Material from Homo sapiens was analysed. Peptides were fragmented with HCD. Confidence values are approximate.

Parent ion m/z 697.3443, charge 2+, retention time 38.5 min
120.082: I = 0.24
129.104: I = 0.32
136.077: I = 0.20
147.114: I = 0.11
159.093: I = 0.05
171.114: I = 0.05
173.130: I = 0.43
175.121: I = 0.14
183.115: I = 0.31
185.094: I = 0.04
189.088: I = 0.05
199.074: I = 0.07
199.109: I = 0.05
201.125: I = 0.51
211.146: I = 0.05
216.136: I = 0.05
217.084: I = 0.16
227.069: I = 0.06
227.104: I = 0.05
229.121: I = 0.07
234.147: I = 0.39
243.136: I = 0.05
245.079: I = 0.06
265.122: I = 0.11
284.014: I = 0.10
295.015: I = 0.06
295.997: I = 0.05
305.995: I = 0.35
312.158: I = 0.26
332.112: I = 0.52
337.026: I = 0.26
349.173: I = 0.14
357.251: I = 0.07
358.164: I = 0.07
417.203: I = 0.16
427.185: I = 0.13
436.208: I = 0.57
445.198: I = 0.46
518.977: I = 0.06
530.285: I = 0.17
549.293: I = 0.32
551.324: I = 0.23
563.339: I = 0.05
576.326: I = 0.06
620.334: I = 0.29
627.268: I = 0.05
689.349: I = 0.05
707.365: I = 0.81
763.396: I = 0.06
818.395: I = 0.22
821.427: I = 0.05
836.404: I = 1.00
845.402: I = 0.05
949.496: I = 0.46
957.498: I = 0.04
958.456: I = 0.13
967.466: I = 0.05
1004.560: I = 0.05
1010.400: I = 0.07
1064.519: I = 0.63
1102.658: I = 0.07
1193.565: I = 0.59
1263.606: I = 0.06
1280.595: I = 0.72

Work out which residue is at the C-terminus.
Lysine [K].

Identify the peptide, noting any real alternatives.
ISEDIESAISDSK [very strong]

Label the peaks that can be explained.
| m/z | ion |
|---|---|
| 129.10 | y(1)-H2O |
| 147.11 | y(1) |
| 173.13 | a(2) |
| 183.12 | b(2)-H2O |
| 189.09 | int. SE-CO |
| 199.07 | int. SE-H2O |
| 201.13 | b(2) |
| 216.14 | y(2)-H2O |
| 217.08 | int. SE |
| 227.07 | int. ED-H2O |
| 229.12 | int. DI |
| 234.15 | y(2) |
| 243.14 | int. IE |
| 245.08 | int. ED |
| 312.16 | b(3)-H2O |
| 332.11 | int. SED |
| 349.17 | y(3) |
| 358.16 | int. EDI |
| 417.20 | a(4) |
| 427.19 | b(4)-H2O |
| 436.21 | y(4) |
| 445.20 | b(4) |
| 549.29 | y(5) |
| 620.33 | y(6) |
| 689.35 | y(7)-H2O |
| 707.37 | y(7) |
| 818.40 | y(8)-H2O |
| 836.40 | y(8) |
| 845.40 | b(8) |
| 949.50 | y(9) |
| 1064.52 | y(10) |
| 1193.57 | y(11) |
| 1280.60 | y(12) |

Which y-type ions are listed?
y1, y2, y3, y4, y5, y6, y7, y8, y9, y10, y11 and y12.